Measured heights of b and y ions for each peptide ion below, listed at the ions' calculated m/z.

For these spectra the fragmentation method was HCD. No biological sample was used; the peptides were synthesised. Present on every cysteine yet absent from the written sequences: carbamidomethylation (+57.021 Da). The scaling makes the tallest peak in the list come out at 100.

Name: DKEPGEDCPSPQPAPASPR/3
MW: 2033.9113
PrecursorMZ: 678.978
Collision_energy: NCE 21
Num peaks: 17
244.129 4 b2
264.150 5 y5^2
348.195 32 y7^2
460.751 67 y9^2
527.294 32 y5
552.793 8 y11^2
558.219 17 b10^2
632.809 4 y12^2
670.775 67 b12^2
695.383 100 y7
754.820 19 b14^2
771.316 5 b7
831.881 7 y16^2
920.495 17 y9
931.346 6 b8
1115.431 28 b10
1340.542 9 b12

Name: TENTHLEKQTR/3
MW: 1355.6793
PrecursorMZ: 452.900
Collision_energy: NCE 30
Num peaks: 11
175.119 6 y1
231.098 19 b2
404.225 5 y3
456.257 34 y7^2
506.780 29 y8^2
532.320 7 y4
563.802 100 y9^2
628.323 36 y10^2
661.363 30 y5
774.447 30 y6
911.506 4 y7

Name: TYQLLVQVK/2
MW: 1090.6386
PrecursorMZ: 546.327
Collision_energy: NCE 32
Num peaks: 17
147.113 17 y1
246.181 24 y2
265.118 53 b2
293.700 6 y5^2
350.242 1 y6^2
374.240 44 y3
393.177 38 b3
414.271 3 y7^2
473.308 68 y4
495.803 2 y8^2
506.261 11 b4
586.392 80 y5
619.345 3 b5
699.476 100 y6
718.413 1 b6
827.535 97 y7
990.598 4 y8

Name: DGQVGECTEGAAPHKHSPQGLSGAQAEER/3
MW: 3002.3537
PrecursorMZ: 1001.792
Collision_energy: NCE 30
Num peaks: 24
173.056 7 b2
175.119 8 y1
301.114 71 b3
304.162 14 y2
400.183 17 b4
586.247 12 b6
621.807 19 y12^2
733.853 11 y14^2
847.390 17 y8
881.384 19 b17^2
914.956 73 y17^2
950.475 25 y18^2
985.993 11 y19^2
1014.504 44 y20^2
1017.496 19 y10
1079.025 22 y21^2
1129.549 23 y22^2
1175.463 11 b12
1209.564 43 y23^2
1242.607 40 y12
1274.086 17 y24^2
1302.596 100 y25^2
1329.639 14 y13
1352.131 24 y26^2

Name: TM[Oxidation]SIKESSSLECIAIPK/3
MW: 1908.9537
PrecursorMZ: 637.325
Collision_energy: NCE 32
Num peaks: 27
147.113 17 y1
244.166 100 y2
249.090 17 b2
336.122 5 b3
351.204 4 y6^2
357.250 15 y3
428.287 11 y4
449.206 8 b4
472.268 4 y8^2
484.224 2 b9^2
541.371 9 y5
577.301 3 b5
605.287 8 b11^2
685.302 9 b12^2
701.401 24 y6
706.344 4 b6
731.385 6 y13^2
793.376 5 b7
830.444 27 y7
831.443 16 y15^2
880.408 4 b8
943.528 8 y8
967.440 9 b9
1030.560 5 y9
1080.524 4 b10
1204.624 2 y11
1209.567 7 b11

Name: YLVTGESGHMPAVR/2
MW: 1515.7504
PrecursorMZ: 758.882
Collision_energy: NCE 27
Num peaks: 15
175.119 18 y1
277.155 96 b2
442.277 70 y4
520.751 31 y10^2
571.275 64 y11^2
573.318 25 y5
620.809 69 y12^2
677.351 24 y13^2
767.398 24 y7
854.430 37 y8
983.473 18 y9
1040.494 53 y10
1075.488 17 b10
1141.542 100 y11
1240.610 38 y12

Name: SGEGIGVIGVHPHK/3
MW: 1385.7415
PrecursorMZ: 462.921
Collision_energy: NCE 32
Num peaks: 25
145.061 64 b2
147.113 21 y1
191.116 2 y3^2
259.645 3 y4^2
274.103 23 b3
284.172 21 y2
309.180 2 y5^2
331.125 20 b4
337.690 12 y6^2
381.224 86 y3
394.232 50 y7^2
443.767 10 y8^2
444.209 3 b5
472.277 55 y9^2
518.283 20 y4
528.819 10 y10^2
557.330 18 y11^2
600.299 2 b7
617.352 10 y5
621.851 4 y12^2
650.362 3 y13^2
674.373 100 y6
787.457 79 y7
886.526 8 y8
943.547 43 y9

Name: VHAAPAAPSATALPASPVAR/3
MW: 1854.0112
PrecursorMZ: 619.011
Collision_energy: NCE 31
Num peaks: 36
175.119 2 y1
221.642 1 y4^2
237.135 5 b2
246.156 1 y2
265.158 1 y5^2
308.172 3 b3
309.672 1 b7^2
349.203 21 y7^2
358.198 3 b8^2
379.209 7 b4
401.714 4 b9^2
405.745 3 y8^2
437.233 3 b10^2
442.277 5 y4
476.262 1 b5
487.756 8 b11^2
523.275 3 b12^2
529.309 7 y5
547.299 4 b6
570.822 1 y12^2
579.817 1 b13^2
600.346 7 y6
618.336 45 b7
697.399 100 y7
715.389 1 b8
802.421 2 b9
810.483 13 y8
873.458 3 b10
881.520 6 y9
974.505 1 b11
982.568 3 y10
1045.542 8 b12
1053.605 1 y11
1140.637 1 y12
1158.627 4 b13
1237.690 1 y13

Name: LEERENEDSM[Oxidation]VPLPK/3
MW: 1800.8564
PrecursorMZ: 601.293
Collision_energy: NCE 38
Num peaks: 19
147.113 20 y1
227.655 1 y4^2
243.134 10 b2
244.166 100 y2
357.250 6 y3
454.302 29 y4
508.220 3 b8^2
528.278 3 b4
553.371 7 y5
573.279 1 y10^2
657.320 3 b5
700.406 2 y6
771.363 9 b6
780.372 3 y13^2
844.893 3 y14^2
900.406 3 b7
1015.433 8 b8
1102.465 3 b9
1249.500 2 b10

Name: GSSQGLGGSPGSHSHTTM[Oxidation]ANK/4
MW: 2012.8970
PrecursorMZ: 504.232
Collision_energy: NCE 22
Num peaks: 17
145.061 22 b2
232.093 11 b3
360.151 14 b4
417.173 5 b5
428.531 80 y12^3
495.556 45 y15^3
530.257 5 b6
533.251 14 y16^3
552.258 43 y17^3
593.767 12 y11^2
594.944 33 y18^3
623.955 64 y19^3
642.294 100 y12^2
644.300 5 b8
731.332 6 b9
742.831 46 y15^2
828.385 6 b10

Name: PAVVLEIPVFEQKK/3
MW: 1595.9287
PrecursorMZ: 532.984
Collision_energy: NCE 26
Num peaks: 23
147.113 3 y1
169.097 15 b2
268.166 12 b3
275.208 1 y2
340.192 3 y5^2
367.234 10 b4
403.266 2 y3
438.253 100 y7^2
480.318 9 b5
494.795 10 y8^2
559.316 3 y9^2
609.361 57 b6
615.858 11 y10^2
665.392 13 y11^2
679.377 18 y5
714.927 15 y12^2
722.445 16 b7
750.445 9 y13^2
778.446 6 y6
875.499 44 y7
988.583 2 y8
1117.625 1 y9
1230.709 1 y10

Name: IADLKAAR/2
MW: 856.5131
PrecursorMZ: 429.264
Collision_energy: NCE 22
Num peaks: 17
175.119 4 y1
185.128 27 b2
223.148 1 y4^2
246.156 4 y2
279.690 19 y5^2
300.155 38 b3
317.193 26 y3
337.203 65 y6^2
372.722 100 y7^2
413.239 9 b4
445.288 38 y4
541.334 2 b5
558.372 28 y5
612.372 2 b6
673.399 54 y6
683.409 2 b7
744.436 22 y7

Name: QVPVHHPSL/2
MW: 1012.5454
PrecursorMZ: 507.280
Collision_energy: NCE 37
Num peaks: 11
110.071 100 imm. H
132.102 22 y1
219.134 20 y2
228.134 27 b2
316.187 81 y3
393.716 18 y7^2
443.251 97 y8^2
453.246 52 y4
590.305 18 y5
689.373 17 y6
786.426 56 y7

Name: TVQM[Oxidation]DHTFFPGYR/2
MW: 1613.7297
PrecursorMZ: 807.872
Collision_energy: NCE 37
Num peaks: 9
175.119 81 y1
201.123 34 b2
329.182 19 b3
492.257 100 y4
639.325 39 y5
786.393 81 y6
887.441 64 y7
1024.500 65 y8
1139.527 25 y9